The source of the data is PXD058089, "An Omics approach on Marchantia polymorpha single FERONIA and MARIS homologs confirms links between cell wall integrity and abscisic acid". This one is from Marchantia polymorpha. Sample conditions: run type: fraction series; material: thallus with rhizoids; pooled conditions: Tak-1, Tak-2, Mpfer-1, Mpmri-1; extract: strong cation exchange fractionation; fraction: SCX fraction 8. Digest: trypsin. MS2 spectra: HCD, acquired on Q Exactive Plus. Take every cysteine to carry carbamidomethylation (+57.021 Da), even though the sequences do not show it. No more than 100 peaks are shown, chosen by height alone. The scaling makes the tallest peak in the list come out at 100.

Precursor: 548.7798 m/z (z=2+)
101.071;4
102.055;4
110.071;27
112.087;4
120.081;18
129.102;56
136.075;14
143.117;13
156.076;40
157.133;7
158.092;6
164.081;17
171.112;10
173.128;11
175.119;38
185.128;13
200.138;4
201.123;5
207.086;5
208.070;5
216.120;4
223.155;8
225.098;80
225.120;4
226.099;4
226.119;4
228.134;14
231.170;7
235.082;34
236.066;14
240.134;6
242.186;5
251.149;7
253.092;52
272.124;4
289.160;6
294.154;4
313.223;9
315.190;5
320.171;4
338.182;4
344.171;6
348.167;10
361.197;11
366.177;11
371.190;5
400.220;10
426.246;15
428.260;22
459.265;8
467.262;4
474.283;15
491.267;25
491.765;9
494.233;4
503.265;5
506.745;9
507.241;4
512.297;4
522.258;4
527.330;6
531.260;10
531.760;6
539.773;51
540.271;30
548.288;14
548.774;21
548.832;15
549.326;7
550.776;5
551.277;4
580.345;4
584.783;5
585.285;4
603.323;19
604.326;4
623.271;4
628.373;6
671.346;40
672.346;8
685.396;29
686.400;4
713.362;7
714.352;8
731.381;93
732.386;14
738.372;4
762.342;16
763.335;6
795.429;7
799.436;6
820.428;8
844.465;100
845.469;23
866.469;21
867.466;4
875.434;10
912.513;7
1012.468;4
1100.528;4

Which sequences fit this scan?
* N[Deamidated]HIQEIWR 0.99

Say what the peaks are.
101.071 -> imm. Q, 102.055 -> imm. E, 110.071 -> imm. H, 112.087 -> imm. R-NH3, 158.092 -> y1-NH3, 175.119 -> y1, 223.155 -> internal HI-CO, 225.098 -> a2, 226.099 -> a2 M+1, 235.082 -> b2-H2O, 236.066 -> b2-NH3, 251.149 -> internal HI, 253.092 -> b2, 338.182 -> a3, 344.171 -> y2-NH3, 348.167 -> b3-H2O, 361.197 -> y2, 366.177 -> b3, 371.190 -> internal IQE, 474.283 -> y3, 491.267 -> y7++, 491.765 -> y7++ M+1, 494.233 -> b4, 539.773 -> precursor-H2O++, 540.271 -> precursor-H2O++ M+1, 603.323 -> y4, 604.326 -> y4 M+1, 623.271 -> b5, 713.362 -> y5-H2O, 714.352 -> y5-NH3, 731.381 -> y5, 732.386 -> y5 M+1, 844.465 -> y6, 845.469 -> y6 M+1

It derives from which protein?
Catalase (AXG93_3415s1390, A0A176WER9), residues 229 to 236 (shared; other genes: 1).

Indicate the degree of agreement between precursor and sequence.
The theoretical value, m/z 548.7803, yields a relative error of -1.0 ppm.

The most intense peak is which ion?
The annotation at m/z 844.465 is y6, which stands for the last 6 residues (IQEIWR), charge 1+.